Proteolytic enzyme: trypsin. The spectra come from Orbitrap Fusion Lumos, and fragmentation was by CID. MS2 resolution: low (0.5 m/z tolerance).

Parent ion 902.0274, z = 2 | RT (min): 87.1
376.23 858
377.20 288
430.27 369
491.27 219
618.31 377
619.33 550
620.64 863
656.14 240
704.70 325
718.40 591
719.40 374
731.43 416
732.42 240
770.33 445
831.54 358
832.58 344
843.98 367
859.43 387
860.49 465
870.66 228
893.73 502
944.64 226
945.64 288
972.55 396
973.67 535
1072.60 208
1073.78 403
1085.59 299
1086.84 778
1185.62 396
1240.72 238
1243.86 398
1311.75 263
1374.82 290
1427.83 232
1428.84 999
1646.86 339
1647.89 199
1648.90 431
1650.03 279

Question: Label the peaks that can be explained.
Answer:
376.23 → y1+
491.27 → y2+
619.33 → y3+
718.40 → y4+
831.54 → y5+
944.64 → y6+
1072.60 → y7+
1185.62 → y8+
430.27 → b2+
618.31 → b4+
731.43 → b5+
859.43 → b6+
972.55 → b7+
1085.59 → b8+
1427.83 → b11+
377.20 → y1+ iso1
732.42 → b5+ iso1

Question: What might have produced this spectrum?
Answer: [TMT6plex]-AEMGIQLIVQDK[TMT6plex] [99%]

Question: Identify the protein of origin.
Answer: Lysosome-associated membrane glycoprotein 3 (LAMP3, Q9UQV4), residues 240 to 251.

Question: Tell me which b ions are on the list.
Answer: b2, b4, b5, b6, b7, b8 and b11.

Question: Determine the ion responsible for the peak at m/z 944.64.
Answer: Ion: y6+. m/z: 944.64. Corresponds to the last 6 residues (LIVQDK), charge 1+.